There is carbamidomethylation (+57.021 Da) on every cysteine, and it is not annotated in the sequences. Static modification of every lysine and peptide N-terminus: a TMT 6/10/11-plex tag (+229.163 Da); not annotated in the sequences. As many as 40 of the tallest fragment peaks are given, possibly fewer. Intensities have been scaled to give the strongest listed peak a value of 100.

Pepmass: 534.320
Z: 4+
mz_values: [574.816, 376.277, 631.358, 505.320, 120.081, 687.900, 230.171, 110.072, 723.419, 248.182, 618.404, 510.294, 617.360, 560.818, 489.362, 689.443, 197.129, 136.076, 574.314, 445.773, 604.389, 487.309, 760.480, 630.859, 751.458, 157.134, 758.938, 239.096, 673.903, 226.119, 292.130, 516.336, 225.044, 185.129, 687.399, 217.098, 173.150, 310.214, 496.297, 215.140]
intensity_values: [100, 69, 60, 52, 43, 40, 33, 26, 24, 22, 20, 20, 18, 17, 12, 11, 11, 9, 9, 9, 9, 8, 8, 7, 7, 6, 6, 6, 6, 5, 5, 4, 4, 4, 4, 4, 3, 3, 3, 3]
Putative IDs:
* N(+0.98)STKEEILAALEK | firm
Modifications: deamidation on N1; Formula: C86[13C]12H167N18[15N]3O30; Intensity explained: 66%; Bond coverage: 9 of 12; Protein match: Prosaposin (Psap, Q61207); Protein's organism: Mus musculus; Neutral mass: 2133.251 Da
Peak labels: 157.134 [int(LA-CO)]; 185.129 [int(LA)]; 230.171 [whole tag]; 376.277 [y1]; 445.773 [b4++]; 487.309 [y2-H2O]; 505.320 [y2]; 510.294 [b5++]; 574.816 [b6++]; 618.404 [y3]; 631.358 [b7++]; 687.900 [b8++]; 689.443 [y4]; 723.419 [b9++]; 758.938 [b10++]; 760.480 [y5]

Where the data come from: Origin (species): Mus musculus. Conditions of this sample: strain: C57BL/6J; material: pancreatic islets.